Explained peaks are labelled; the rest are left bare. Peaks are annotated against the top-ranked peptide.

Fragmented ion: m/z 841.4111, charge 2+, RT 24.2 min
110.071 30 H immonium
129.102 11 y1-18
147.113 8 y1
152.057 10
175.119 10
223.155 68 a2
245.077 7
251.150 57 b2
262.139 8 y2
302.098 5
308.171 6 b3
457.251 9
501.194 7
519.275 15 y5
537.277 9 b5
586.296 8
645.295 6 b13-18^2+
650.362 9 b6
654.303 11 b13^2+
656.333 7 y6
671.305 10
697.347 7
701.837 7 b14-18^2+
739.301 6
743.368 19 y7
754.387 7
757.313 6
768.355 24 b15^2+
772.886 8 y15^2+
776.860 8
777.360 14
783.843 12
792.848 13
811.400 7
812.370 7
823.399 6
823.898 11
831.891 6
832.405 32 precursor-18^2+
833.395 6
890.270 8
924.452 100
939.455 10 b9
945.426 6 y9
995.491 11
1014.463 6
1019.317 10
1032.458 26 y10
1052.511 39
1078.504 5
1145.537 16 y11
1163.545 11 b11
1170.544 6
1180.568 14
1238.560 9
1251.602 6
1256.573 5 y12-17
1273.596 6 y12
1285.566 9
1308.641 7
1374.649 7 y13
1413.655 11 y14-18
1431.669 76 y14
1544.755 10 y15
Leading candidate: HIGTQISSDSHGSIDK (very strong)
Chemical formula: C69H112N22O27
Theoretical neutral mass: 1680.8067 Da
Intensity explained: 56%
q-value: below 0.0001
Protein: Little elongation complex subunit 1 (Ice1, E9Q286)
Precursor neutral mass: 1680.808 Da
Order not fixed by the main ion series: S8-D9, G12-S13

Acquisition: The sample originates from Mus musculus. Conditions of this sample: strain: Min6; material: pancreatic beta cell line cells; treatment: anti-Flag pull-down; extract: Flag immunoprecipitation eluate. The proteins underwent trypsin digestion. The instrument in this experiment was Orbitrap Fusion Lumos; ions were fragmented by HCD.